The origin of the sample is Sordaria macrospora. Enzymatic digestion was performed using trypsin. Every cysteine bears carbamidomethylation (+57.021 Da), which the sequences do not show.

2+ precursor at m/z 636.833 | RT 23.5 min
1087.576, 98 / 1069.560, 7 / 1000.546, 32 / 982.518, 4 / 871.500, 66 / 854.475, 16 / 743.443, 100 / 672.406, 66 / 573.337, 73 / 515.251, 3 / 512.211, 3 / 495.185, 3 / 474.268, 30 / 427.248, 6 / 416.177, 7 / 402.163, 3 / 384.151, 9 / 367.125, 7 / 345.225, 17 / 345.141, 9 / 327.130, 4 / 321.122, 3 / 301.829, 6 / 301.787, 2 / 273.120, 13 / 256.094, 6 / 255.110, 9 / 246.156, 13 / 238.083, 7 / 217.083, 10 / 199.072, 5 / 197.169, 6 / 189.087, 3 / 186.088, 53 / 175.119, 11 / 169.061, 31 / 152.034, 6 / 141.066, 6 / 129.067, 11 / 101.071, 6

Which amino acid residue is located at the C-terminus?
Arginine (R)

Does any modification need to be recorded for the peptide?
Nope.

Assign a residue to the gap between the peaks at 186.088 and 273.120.
Gap: 87.032 | Match: serine (S) | Residue mass: 87.032

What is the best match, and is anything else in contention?
GQSEQAVVEVAR
Certainty: confident, 99%
Competing matches: nothing close

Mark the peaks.
175.119 y1, 246.156 y2, 345.225 y3, 474.268 y4, 573.337 y5, 672.406 y6, 743.443 y7, 871.500 y8, 1000.546 y9, 1087.576 y10, 186.088 b2, 273.120 b3, 402.163 b4, 854.475 y8-NH3, 427.248 y8-H2O++, 1069.560 y10-H2O, 169.061 b2-NH3, 255.110 b3-H2O, 256.094 b3-NH3, 384.151 b4-H2O, 512.211 b5-H2O, 189.087 int. SE-CO, 199.072 int. SE-H2O, 217.083 int. SE, 327.130 int. QSE-H2O, 345.141 int. QSE, 416.177 int. SEQA, 101.071 imm(Q)

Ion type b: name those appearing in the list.
b2, b3 and b4.

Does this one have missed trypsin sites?
None.

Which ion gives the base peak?
For m/z 743.443, the assignment is y7: the last 7 residues (AVVEVAR), charge 1+.